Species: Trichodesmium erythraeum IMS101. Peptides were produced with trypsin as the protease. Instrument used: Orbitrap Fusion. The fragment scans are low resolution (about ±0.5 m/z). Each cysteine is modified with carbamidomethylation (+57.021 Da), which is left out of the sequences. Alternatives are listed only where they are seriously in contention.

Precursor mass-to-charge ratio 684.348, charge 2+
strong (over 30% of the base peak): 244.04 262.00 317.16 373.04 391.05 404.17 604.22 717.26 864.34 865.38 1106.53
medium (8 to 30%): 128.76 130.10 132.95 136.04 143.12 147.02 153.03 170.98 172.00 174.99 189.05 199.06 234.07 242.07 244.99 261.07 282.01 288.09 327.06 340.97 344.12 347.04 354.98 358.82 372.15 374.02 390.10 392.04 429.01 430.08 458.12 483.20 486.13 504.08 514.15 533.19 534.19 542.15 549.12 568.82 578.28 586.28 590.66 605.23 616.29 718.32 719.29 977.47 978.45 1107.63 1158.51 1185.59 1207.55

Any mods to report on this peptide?
No reportable modification.

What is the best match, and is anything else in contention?
* CTELFIAESGLK [99%]

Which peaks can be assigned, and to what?
y1 +K	147.02
y3 +GL	317.16
y4 +S	404.17
y5 +E	533.19
y6 +A	604.22
y7 +I	717.26
y8 +F	864.34
y9 +L	977.47
y10 +E	1106.53
y11 +T	1207.55
b2 +CT	262.00
b3 +E	391.05
b4 +L	504.08
y2-H2O	242.07
b2-H2O	244.04
b3-H2O	373.04
b4-H2O	486.13
a1	132.95
a2	234.07
b3-H2O M+1	374.02
b3 M+1	392.04
y5 M+1	534.19
y6 M+1	605.23
y7 M+1	718.32
y8 M+1	865.38
y9 M+1	978.45
y10 M+1	1107.63

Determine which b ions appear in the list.
b2, b3 and b4.

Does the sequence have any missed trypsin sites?
It has none.

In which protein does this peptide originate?
NmrA-like (Tery_3162, Q10ZN4), residues 127 to 138.

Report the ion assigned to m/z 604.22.
The annotation at m/z 604.22 is y6, which stands for the last 6 residues (AESGLK), charge 1+.